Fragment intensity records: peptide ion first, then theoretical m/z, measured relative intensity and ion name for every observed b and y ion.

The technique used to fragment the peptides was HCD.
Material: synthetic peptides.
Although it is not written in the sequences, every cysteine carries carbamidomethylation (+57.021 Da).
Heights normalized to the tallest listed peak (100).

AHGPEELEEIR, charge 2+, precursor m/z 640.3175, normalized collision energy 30
175.119 4 y1+
209.103 73 b2+
266.125 17 b3+
288.203 13 y2+
417.246 3 y3+
432.198 1 b8++
492.220 1 b5+
507.759 1 y8++
536.269 2 y9++
546.288 2 y4+
604.799 32 y10++
621.263 1 b6+
659.372 5 y5+
734.347 1 b7+
788.415 4 y6+
863.389 2 b8+
917.457 2 y7+
992.432 4 b9+
1014.510 26 y8+
1071.532 100 y9+
1105.516 1 b10+

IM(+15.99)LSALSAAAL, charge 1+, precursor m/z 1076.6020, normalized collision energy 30
132.102 1 y1+
203.139 3 y2+
261.127 100 b2+
274.176 2 y3+
345.213 1 y4+
374.211 47 b3+
432.245 2 y5+
461.243 24 b4+
532.280 92 b5+
545.329 3 y6+
616.366 1 y7+
645.364 23 b6+
703.398 1 y8+
732.396 8 b7+
803.433 12 b8+
874.470 12 b9+
945.507 4 b10+

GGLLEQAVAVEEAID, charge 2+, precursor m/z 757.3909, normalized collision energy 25
228.134 13 b3+
247.129 100 y2+
341.218 16 b4+
470.261 34 b5+
576.251 20 y5+
598.320 18 b6+
669.357 28 b7+
746.357 17 y7+
768.425 57 b8+
839.462 31 b9+
938.531 58 b10+
1067.573 19 b11+
1267.653 69 b13+